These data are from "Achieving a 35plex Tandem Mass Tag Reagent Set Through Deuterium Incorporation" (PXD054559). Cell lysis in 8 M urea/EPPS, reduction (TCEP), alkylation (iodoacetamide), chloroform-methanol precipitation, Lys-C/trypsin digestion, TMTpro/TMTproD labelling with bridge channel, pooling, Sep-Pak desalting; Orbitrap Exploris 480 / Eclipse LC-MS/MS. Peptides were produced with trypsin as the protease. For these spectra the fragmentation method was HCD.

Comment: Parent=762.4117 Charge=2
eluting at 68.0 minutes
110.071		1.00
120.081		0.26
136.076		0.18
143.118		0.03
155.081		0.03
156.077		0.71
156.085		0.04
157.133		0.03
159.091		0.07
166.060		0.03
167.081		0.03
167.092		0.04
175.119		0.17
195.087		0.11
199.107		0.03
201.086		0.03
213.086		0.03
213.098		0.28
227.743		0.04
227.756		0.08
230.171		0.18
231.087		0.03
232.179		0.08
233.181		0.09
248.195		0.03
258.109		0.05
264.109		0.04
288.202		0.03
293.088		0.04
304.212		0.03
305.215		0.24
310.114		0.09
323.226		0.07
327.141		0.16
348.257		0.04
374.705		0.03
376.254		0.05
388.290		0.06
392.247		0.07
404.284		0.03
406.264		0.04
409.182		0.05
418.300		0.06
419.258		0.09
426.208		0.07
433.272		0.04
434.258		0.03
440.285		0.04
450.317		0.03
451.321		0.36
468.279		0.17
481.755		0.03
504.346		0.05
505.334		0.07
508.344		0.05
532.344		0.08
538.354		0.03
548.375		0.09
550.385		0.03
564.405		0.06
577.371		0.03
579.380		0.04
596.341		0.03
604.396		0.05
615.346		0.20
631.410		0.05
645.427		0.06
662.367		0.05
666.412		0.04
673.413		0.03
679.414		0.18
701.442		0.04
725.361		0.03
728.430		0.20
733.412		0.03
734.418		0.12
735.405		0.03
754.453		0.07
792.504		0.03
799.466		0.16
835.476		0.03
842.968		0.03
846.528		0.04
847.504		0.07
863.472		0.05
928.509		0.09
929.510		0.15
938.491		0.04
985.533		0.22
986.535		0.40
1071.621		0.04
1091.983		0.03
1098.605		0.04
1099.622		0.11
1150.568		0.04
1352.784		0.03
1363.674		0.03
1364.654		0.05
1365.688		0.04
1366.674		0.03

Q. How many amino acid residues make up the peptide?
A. It has 11 residues.

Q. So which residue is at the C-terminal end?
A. That is histidine (H).

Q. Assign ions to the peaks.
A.
156.077  y1
213.098  y2
327.141  y3
426.208  y4
725.361  y7
468.279  b1
615.346  b2
728.430  b3
799.466  b4
928.509  b5
985.533  b6
1098.605  b7
195.087  y2-H2O
310.114  y3-NH3
409.182  y4-NH3
440.285  a1
201.086  AE internal
258.109  AEG internal
110.071  immonium H
120.081  immonium F
136.076  immonium Y
305.215  whole tag

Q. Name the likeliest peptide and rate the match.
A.
1. [+304.2071]-YFLAEGIVNGH - 99%

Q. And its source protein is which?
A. Elongator complex protein 4 (ELP4, Q96EB1), residues 101 to 111.